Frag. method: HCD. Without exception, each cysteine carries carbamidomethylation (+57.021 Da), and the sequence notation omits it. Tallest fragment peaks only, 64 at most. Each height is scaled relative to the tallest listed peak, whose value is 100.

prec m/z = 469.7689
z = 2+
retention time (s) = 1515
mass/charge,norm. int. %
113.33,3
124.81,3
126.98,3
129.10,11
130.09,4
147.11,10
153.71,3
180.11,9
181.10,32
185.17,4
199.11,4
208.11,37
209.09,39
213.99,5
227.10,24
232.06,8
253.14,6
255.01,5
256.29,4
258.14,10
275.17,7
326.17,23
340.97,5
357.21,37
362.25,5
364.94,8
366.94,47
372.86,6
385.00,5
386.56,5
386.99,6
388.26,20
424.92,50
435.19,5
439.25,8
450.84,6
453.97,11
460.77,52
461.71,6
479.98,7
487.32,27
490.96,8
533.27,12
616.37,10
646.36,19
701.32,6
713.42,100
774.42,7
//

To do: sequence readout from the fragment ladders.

The precursor has m/z 469.7689 and charge 2+, which gives a neutral mass of 937.523 Da.

y series, read from the C-terminus, beginning at water plus a proton (19.018):
y1 147.11: +128.09 = K
y2 275.17: +128.06 = Q
y3 388.26: +113.09 = L/I
y4 487.32: +99.06 = V
y5 616.37: +129.05 = E
y6 713.42: +97.05 = P
Last y ion to MH+: 225.11 = a gap consistent with P + Q

Partial sequence: <225.11>PEVLQK. I and L are not distinguished.

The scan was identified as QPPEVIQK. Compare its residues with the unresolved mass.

225.11: QP, 225.111 by calculation
Its calculated mass is 937.523 Da, and the precursor gives 937.523.

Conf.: 0.99
What each peak is:
mz,ion
129.10,y1-H2O+
130.09,y1-NH3+
147.11,y1+
199.11,int PE-CO
208.11,b2-H2O+
209.09,b2-NH3+
227.10,int PE
258.14,y2-NH3+
275.17,y2+
326.17,int PEV
357.21,y6++
388.26,y3+
435.19,b4-NH3+
439.25,int PEVI
460.77,prec-H2O++
487.32,y4+
533.27,b5-H2O+
616.37,y5+
646.36,b6-H2O+
713.42,y6+
774.42,b7-H2O+